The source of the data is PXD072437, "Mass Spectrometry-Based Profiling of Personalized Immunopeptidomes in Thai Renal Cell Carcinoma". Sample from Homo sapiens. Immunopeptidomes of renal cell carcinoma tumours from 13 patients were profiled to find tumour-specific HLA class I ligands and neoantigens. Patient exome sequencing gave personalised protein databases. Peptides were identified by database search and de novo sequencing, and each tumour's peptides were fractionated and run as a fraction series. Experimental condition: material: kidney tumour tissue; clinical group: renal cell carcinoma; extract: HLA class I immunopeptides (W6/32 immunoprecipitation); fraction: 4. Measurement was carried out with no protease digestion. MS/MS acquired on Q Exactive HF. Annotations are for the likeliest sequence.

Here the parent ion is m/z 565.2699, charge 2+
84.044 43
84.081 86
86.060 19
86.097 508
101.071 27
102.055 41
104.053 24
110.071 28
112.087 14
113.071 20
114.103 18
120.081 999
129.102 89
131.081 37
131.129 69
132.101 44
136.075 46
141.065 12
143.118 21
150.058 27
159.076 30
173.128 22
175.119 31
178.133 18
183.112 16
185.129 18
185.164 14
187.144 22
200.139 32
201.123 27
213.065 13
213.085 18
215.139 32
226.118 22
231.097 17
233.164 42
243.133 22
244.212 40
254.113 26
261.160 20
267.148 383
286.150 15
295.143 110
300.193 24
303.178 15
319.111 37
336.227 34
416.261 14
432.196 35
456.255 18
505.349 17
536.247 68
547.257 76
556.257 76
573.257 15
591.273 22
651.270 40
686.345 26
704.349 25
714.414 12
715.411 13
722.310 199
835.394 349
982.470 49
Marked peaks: 150.058 is y_1 | 536.247 is y_4 | 651.270 is y_5 | 722.310 is y_6 | 835.394 is y_7 | 982.470 is y_8 | 295.143 is b_2 | 267.148 is a_2 | 556.257 is p-H2O++ | 185.129 is int LA | 213.085 is int TE-H2O | 231.097 is int TE | 233.164 is int FL-CO | 261.160 is int FL | 456.255 is int LADR | 84.044 is imm. E-H2O | 86.097 is imm. L/I | 102.055 is imm. E | 104.053 is imm. M | 112.087 is imm. R-NH3 | 120.081 is imm. F
Sequence: FFLADRTEM
Match probability: 99%
Modifications: none
Bonds covered: 6 of 8
Source protein: ASNSD1 upstream open reading frame protein (ASDURF, L0R819)
Protein positions: 60-68
Observed mass: 1128.525 Da
Residues whose order the peaks leave open: R6-E8